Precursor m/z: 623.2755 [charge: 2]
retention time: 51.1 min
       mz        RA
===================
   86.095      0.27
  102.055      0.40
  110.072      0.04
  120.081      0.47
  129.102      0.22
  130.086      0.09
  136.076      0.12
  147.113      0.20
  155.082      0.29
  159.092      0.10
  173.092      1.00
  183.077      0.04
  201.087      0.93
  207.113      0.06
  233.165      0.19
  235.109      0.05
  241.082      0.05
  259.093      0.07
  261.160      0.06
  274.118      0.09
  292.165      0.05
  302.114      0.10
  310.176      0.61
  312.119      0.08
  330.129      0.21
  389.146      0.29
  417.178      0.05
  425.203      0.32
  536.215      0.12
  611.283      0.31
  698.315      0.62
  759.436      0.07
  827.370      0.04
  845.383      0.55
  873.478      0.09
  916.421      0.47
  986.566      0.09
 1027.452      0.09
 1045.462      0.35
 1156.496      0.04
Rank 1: AEEAFSWDYK
Chance of being right: 99%
Mods: none
Chemical formula: C58H76N12O19
Theoretical neutral mass: 1244.5350 Da
Explained intensity: 88%
Bonds covered: 8 of 9
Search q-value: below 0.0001
Protein: D-alanine--D-alanine ligase (ddl, A0A0B7GXS3)
Protein positions: 209-218
Neutral mass: 1244.536 Da
Peak assignments: E immonium = 102.06, F immonium = 120.08, y1-H2O = 129.10, y1-NH3 = 130.09, Y immonium = 136.08, y1 = 147.11, W immonium = 159.09, a2 = 173.09, b2-H2O = 183.08, b2 = 201.09, int. FS-CO = 207.11, int. FS = 235.11, int. EE-H2O = 241.08, int. EE = 259.09, int. SW = 274.12, y2-H2O = 292.17, int. WD = 302.11, y2 = 310.18, b3-H2O = 312.12, b3 = 330.13, int. SWD = 389.15, y3 = 425.20, int. FSWD = 536.22, y4 = 611.28, y5 = 698.32, y6-H2O = 827.37, y6 = 845.38, y7 = 916.42, y8-H2O = 1027.45, y8 = 1045.46, y9-H2O = 1156.50

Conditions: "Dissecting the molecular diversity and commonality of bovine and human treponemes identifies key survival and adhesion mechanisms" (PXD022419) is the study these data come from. Digestion of the proteins employed trypsin. Mass spectrometer used: Q Exactive.